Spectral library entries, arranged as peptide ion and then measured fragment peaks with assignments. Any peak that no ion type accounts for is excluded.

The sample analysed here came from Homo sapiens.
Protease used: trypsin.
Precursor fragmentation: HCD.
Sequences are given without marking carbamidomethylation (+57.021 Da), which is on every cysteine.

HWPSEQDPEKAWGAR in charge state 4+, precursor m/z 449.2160
110.072 | 268 "H immonium";
129.066 | 77 "internal GA";
158.092 | 44 "y1-NH3";
159.092 | 155 "W immonium";
175.119 | 145 "y1";
185.092 | 51 "internal PS";
199.108 | 190 "internal PE-CO";
227.103 | 183 "internal PE";
230.129 | 85 "internal AW-CO";
236.619 | 27 "y4-NH3^2+";
244.091 | 78 "internal QD";
258.124 | 46 "internal AW";
286.150 | 61 "y3-NH3";
296.151 | 392 "a2";
303.177 | 311 "y3";
305.499 | 256 "y8^3+";
310.134 | 115 "b5-H2O^2+";
324.146 | 915 "b2";
342.128 | 24 "internal DPE";
344.697 | 145 "y6^2+";
355.197 | 64 "internal PEK";
400.215 | 77 "y7-H2O^2+";
409.219 | 72 "y7^2+";
421.198 | 67 "b3";
426.233 | 73 "internal PEKA";
457.746 | 999 "y8^2+";
489.257 | 434 "y4";
506.751 | 25 "y9-NH3^2+";
508.230 | 197 "b4";
515.259 | 212 "y9^2+";
557.222 | 51 "internal PSEQD";
560.293 | 621 "y5";
570.282 | 91 "y10-H2O^2+";
570.776 | 158 "y10-NH3^2+";
579.289 | 26 "y10^2+";
619.266 | 49 "b5-H2O";
637.272 | 205 "b5";
688.389 | 479 "y6";
765.331 | 23 "b6";
799.422 | 44 "y7-H2O";
817.435 | 201 "y7";
880.351 | 25 "b7";
914.487 | 88 "y8"
Confidence in the match: 99%

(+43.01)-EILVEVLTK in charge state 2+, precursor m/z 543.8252
129.102 | 480 "y1-H2O";
130.086 | 162 "y1-NH3";
145.060 | 255 "a1";
147.113 | 248 "y1";
173.055 | 999 "b1";
230.149 | 79 "y2-H2O";
248.159 | 214 "y2";
258.144 | 172 "a2";
286.139 | 528 "b2";
328.185 | 171 "internal VEV";
342.201 | 204 "internal LVE";
343.233 | 69 "y3-H2O";
361.245 | 193 "y3";
399.223 | 139 "b3";
441.271 | 235 "internal LVEV";
455.285 | 110 "internal ILVE";
460.310 | 165 "y4";
571.342 | 120 "y5-H2O";
589.354 | 389 "y5";
627.334 | 113 "b5";
670.411 | 178 "y6-H2O";
688.422 | 666 "y6";
726.402 | 134 "b6";
783.494 | 106 "y7-H2O";
801.507 | 408 "y7";
896.579 | 84 "y8-H2O";
914.584 | 79 "y8"
Confidence in the match: 99%